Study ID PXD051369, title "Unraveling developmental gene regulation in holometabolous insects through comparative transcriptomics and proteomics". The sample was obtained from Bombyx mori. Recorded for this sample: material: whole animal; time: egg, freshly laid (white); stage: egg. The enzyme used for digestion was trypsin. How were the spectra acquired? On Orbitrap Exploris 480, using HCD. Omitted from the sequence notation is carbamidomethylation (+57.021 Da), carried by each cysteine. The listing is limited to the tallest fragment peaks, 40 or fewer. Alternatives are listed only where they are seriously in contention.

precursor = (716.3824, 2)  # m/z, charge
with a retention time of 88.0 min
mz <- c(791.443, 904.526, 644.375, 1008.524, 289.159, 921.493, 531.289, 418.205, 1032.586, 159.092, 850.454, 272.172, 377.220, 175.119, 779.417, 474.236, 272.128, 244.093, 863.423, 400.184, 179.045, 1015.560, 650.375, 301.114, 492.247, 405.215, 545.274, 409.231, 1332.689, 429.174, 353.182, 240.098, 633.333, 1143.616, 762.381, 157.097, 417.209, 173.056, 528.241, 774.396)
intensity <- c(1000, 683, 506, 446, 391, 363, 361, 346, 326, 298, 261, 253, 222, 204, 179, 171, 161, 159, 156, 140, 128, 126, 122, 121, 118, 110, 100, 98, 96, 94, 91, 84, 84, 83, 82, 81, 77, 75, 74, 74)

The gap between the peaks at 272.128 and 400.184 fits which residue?
Gap 128.056: glutamine (Q), residue mass 128.059.

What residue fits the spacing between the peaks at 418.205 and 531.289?
The observed gap, 113.084, agrees with the residue mass of leucine or isoleucine (L/I), 113.084.

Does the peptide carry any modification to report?
No.

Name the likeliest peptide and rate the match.
VGDQQLFLIENR, very high

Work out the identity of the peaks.
175.119 -> y1 | 289.159 -> y2 | 418.205 -> y3 | 531.289 -> y4 | 644.375 -> y5 | 791.443 -> y6 | 904.526 -> y7 | 1032.586 -> y8 | 1332.689 -> y11 | 157.097 -> b2 | 272.128 -> b3 | 400.184 -> b4 | 528.241 -> b5 | 1143.616 -> b10 | 1015.560 -> y8-NH3 | 173.056 -> int(GD) | 244.093 -> int(DQ) | 301.114 -> int(GDQ) | 429.174 -> int(GDQQ)